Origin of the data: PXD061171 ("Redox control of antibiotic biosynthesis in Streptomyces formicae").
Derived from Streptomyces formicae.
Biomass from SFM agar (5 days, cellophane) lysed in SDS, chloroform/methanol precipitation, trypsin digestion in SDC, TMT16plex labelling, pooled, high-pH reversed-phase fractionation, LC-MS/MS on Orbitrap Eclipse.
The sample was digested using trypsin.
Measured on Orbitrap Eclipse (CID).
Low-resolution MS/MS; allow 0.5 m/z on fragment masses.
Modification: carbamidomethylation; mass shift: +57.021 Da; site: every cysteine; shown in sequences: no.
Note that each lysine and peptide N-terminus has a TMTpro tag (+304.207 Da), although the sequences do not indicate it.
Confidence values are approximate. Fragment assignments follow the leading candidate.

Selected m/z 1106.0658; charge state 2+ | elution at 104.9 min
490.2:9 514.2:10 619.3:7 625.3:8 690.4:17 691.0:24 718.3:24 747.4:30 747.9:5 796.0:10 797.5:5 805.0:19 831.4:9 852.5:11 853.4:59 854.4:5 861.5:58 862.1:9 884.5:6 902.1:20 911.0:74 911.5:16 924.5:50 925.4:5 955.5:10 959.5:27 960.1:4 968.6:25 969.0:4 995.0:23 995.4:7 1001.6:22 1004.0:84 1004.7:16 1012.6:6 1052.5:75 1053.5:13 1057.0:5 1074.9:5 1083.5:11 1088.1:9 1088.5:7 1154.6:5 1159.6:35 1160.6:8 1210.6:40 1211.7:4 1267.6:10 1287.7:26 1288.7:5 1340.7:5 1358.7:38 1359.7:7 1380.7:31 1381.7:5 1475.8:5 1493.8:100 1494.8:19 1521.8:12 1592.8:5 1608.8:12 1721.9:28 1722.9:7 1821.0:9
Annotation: y4+ (490.2); y6+ (718.3); y7+ (831.4); y9+ (1001.6); y11+ (1159.6); y12+ (1287.7); y13+ (1358.7); y14+ (1521.8); y15+ (1592.8); b3+ (619.3); b4+ (690.4); b5+ (853.4); b6+ (924.5); b7+ (1052.5); b9+ (1210.6); b10+ (1267.6); b11+ (1380.7); b12+ (1493.8); b13+ (1608.8); b14+ (1721.9); b15+ (1821.0); y13-H2O+ (1340.7); b12-H2O+ (1475.8); b5+ isotope (854.4); b6+ isotope (925.4); b7+ isotope (1053.5); y11+ isotope (1160.6); b9+ isotope (1211.7); y12+ isotope (1288.7); y13+ isotope (1359.7); b11+ isotope (1381.7); b12+ isotope (1494.8); b14+ isotope (1722.9)
ID: GEQAYAQGTGLIDIVDAW 0.99
PTMs: only the fixed ones; Molecular formula: C93[13C]7H152N22[15N]2O32; Calculated mass: 2210.1180 Da; Precursor mass error: -0.4 ppm; Intensity explained: 56%; Protein: Outer membrane stress sensor protease DegS (KY5_2774, A0A291Q840); Position in protein: 620-637; Organism: Streptomyces formicae; Measured neutral mass: 2210.117 Da; Specificity: one end was not made by the enzyme; Residues whose order the peaks leave open: G1-Q3, G8-T9, D16-W18